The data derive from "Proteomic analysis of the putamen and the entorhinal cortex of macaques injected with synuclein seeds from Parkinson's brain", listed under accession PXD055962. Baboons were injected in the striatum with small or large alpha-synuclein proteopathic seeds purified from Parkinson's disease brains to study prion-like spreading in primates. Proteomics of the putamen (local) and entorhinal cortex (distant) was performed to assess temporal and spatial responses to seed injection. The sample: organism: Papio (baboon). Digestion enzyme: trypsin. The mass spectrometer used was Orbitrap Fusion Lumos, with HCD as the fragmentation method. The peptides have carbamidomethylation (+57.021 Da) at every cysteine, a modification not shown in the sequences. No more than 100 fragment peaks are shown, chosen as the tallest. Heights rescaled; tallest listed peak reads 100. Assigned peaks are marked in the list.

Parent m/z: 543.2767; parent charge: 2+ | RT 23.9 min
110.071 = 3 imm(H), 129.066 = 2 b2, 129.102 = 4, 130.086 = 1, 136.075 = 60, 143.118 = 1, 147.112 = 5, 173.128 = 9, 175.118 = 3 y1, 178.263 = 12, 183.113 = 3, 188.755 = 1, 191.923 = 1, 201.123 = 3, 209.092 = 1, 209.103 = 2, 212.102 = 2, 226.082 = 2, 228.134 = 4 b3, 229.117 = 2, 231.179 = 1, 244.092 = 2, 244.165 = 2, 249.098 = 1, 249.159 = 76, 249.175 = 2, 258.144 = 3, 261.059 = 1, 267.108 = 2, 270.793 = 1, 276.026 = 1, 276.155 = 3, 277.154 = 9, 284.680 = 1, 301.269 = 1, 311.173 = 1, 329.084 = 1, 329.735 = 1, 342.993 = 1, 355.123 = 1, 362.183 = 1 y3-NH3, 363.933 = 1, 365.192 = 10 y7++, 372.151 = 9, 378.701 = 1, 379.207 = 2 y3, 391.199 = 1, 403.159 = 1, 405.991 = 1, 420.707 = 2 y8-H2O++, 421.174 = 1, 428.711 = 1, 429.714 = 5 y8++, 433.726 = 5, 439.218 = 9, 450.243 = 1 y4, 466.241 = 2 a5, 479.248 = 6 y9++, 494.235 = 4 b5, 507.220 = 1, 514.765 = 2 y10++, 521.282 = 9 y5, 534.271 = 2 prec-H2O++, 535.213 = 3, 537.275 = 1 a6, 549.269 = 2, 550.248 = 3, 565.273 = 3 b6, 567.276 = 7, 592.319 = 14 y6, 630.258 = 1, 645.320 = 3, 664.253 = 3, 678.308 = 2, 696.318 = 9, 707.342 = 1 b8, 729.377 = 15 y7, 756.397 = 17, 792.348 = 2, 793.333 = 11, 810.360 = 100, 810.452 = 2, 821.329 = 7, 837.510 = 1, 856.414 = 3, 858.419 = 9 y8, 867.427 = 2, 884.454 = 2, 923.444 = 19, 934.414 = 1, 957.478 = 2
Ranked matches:
  GAVEHAAAFGR (very high)
Chemical formula: C47H72N16O14 | Precursor mass error: -2.3 ppm | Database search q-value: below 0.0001 | Precursor neutral mass: 1084.539 Da
Apparently also in the isolation window: YINEQYEK (2+, m/z 543.76): 147.112 y1, 276.155 y2, 277.154 b2, 391.199 b3, 439.218 y3, 567.276 y4, 696.318 y5, 810.360 y6, 923.444 y7